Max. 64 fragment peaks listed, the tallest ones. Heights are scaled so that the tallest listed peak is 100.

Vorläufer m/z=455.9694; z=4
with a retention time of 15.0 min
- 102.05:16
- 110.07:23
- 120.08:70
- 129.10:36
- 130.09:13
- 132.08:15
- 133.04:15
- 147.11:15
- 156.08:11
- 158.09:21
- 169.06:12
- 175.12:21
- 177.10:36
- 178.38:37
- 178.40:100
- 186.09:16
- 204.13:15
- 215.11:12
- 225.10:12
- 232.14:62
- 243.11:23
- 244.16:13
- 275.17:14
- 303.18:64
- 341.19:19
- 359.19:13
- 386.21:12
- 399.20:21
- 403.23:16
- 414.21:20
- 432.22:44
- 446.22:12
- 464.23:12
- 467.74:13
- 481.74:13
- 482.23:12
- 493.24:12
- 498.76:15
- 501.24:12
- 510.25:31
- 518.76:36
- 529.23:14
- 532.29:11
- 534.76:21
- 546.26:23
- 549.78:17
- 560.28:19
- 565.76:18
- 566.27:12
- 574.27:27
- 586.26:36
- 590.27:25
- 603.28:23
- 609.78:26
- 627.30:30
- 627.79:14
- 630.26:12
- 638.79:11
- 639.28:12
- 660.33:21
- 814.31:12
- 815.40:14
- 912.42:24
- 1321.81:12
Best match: (cam)-FGQGVHHAAGQAGNEAGR (prob. 60%); FGQGVH(cam)HAAGQAGNEAGR (prob. 5%); FGQGVHH(cam)AAGQAGNEAGR (prob. 5%)
The site of the modification is ambiguous.
Observed mass: 1819.848 Da
What each peak is under the best match:
mz,ion
120.08,Imm-F
303.18,y3+
232.14,y2+
432.22,y4+
177.10,a1+
586.26,y6-NH3+
510.25,b10++
574.27,b11++
609.78,b12++
912.42,y10-H2O+
243.11,internal GQG
546.26,b5+
110.07,Imm-H
603.28,y6+
175.12,y1+
158.09,y1-NH3+
414.21,y4-H2O+
565.76,b11-NH3++
102.05,Imm-E
186.09,internal GQ
529.23,b5-NH3+
481.74,b9++
446.22,b8++
501.24,y11++
215.11,y2-NH3+

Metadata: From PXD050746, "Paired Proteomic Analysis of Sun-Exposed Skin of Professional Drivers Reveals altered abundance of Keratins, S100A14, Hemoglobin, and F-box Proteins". Sample from Homo sapiens. Conditions of this sample: material: facial skin (microdermabrasion sample). Protease: trypsin. Instrument: Orbitrap Fusion Lumos, HCD.